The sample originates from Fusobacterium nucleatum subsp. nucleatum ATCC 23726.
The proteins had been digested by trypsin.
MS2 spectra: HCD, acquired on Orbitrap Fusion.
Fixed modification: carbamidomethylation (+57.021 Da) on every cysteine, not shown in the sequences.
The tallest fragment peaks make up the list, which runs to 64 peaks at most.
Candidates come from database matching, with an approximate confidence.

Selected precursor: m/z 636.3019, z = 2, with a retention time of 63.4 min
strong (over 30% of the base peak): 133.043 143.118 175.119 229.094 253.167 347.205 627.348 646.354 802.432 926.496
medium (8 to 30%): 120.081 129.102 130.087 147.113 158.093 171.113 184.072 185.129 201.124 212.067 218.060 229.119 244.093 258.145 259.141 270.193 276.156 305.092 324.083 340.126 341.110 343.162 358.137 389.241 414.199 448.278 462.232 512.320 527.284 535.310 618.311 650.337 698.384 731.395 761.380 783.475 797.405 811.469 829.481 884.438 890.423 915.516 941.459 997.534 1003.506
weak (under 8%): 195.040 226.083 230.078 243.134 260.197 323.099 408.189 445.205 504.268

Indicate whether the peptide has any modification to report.
Yes, this peptide has deamidation on N7.

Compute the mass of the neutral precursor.
1270.589 Da, the result of (m/z minus 1.00728) times 2.

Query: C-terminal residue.
K (lysine).

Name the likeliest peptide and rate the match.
{"GLCGSFN(+0.98)SSTLK": "99%"}

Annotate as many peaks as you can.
{"147.113": "y1", "260.197": "y2", "448.278": "y4", "535.310": "y5", "650.337": "y6", "797.405": "y7", "884.438": "y8", "941.459": "y9", "171.113": "b2", "129.102": "y1-H2O", "130.087": "y1-NH3", "462.232": "y9-H2O(2+)", "143.118": "a2", "120.081": "imm(F)", "133.043": "imm(C(cam))"}

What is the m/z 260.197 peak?
mz=260.197; ion=y2; description=the last 2 residues (LK), charge 1+

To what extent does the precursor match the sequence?
The expected m/z is 636.3005, making the error +2.3 ppm.

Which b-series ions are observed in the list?
b2.